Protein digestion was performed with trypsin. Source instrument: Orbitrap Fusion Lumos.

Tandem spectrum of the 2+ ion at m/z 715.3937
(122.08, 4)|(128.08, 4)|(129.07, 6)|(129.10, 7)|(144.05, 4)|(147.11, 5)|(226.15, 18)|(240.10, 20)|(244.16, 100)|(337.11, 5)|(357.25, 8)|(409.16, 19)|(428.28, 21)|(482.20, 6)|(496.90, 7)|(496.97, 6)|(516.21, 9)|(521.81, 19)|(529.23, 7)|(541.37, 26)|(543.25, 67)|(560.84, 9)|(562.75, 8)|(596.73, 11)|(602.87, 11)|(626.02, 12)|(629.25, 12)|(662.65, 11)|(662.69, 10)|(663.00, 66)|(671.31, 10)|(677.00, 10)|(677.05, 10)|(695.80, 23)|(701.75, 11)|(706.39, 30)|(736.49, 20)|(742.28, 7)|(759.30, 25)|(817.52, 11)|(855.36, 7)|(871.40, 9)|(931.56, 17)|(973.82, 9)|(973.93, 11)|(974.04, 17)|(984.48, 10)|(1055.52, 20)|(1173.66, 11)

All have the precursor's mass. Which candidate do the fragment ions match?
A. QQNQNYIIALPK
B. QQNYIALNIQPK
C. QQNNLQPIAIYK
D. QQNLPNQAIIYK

A = QQNQNYIIALPK.

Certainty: 99%
Fragment ions: {"147.11": "y1", "244.16": "y2", "357.25": "y3", "428.28": "y4", "541.37": "y5", "817.52": "y7", "931.56": "y8", "1173.66": "y10", "129.10": "y1-H2O", "226.15": "y2-H2O", "240.10": "b2-NH3", "482.20": "b4-NH3", "759.30": "b6-NH3", "871.40": "b7-H2O", "984.48": "b8-H2O", "1055.52": "b9-H2O", "706.39": "precursor-H2O(2+)"}